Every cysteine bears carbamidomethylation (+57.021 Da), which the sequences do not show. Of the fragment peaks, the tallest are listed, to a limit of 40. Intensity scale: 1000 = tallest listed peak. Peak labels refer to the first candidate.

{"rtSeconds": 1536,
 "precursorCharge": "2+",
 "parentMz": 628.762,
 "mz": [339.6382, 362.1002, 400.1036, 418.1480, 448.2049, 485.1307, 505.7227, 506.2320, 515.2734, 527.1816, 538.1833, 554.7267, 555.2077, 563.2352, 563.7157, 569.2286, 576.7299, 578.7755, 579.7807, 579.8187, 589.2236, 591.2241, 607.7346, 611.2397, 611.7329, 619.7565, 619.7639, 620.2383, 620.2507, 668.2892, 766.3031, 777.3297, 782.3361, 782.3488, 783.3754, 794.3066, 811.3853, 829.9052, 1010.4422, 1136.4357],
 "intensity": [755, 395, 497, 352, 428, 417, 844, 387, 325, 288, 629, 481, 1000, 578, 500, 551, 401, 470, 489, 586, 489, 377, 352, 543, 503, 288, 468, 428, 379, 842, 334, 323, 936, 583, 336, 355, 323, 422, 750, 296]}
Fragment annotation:
362.1002: b3+
418.1480: y2+
448.2049: y6++
505.7227: y7++
538.1833: y3-NH3+
554.7267: y8-NH3++
555.2077: y3+
563.2352: y8++
579.7807: prec-H3PO4++
589.2236: b5+
619.7565: prec-H2O++
620.2507: prec-NH3++
668.2892: y4+
782.3361: y5+
1010.4422: y7+
Top hit: MDDLNLHY(ph)R (0.99)
Theoretical neutral mass: 1255.5057 Da
Explained intensity: 45%
Cleavages seen: 7 of 8
Taxon: Homo sapiens
Order not fixed by the main ion series: Y8-R9

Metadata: Sample source (organism): Homo sapiens. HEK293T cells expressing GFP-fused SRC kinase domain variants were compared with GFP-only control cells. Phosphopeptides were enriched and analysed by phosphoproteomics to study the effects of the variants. Sample conditions: strain: HEK293T; material: cell lysate; extract: TiO2 phosphopeptide enrichment. Protein cleavage by trypsin.